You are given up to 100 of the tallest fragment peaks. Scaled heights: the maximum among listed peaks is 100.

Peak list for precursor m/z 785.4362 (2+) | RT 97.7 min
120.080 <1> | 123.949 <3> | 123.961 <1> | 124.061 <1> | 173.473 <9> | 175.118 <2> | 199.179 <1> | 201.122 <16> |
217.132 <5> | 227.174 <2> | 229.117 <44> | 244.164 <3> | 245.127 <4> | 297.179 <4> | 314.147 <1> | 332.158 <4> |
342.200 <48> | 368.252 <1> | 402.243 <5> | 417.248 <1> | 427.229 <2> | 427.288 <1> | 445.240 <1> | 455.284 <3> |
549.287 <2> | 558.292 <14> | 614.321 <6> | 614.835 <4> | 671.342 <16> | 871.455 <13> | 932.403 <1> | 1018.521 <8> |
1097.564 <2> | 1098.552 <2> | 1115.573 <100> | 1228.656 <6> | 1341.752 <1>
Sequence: DLLLPFSLGPDQVR (high)
Mods: none
Molecular formula: C72H116N18O21
Calculated monoisotopic mass: 1568.8562 Da
Share of listed intensity explained: 93%
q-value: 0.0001
Precursor neutral mass: 1568.858 Da
Residues the ladder does not order: D1-L2, S7-L8, P10-D11, Q12-V13
Fragment assignments:
- imm. F, 120.080
- y_1, 175.118
- internal-LL-28, 199.179
- a_2, 201.122
- internal-PF-28, 217.132
- internal-LL, 227.174
- b_2, 229.117
- internal-PF, 245.127
- internal-PFS-18, 314.147
- internal-PFS, 332.158
- b_3, 342.200
- y_3, 402.243
- y_8-18^2, 427.229
- a_4, 427.288
- internal-LPFS, 445.240
- b_4, 455.284
- y_10-18^2, 549.287
- y_10^2, 558.292
- y_5, 614.321
- y_11^2, 614.835
- y_6, 671.342
- y_8, 871.455
- y_9, 1018.521
- y_10-18, 1097.564
- y_10-17, 1098.552
- y_10, 1115.573
- y_11, 1228.656
- y_12, 1341.752

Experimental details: The material is from Labeo rohita. Sample conditions: material: intestine tissue; treatment: vehicle (PBS injection); time: 48 hours post infection. The protease here was trypsin. Precursors were fragmented using HCD; instrument: Orbitrap Fusion.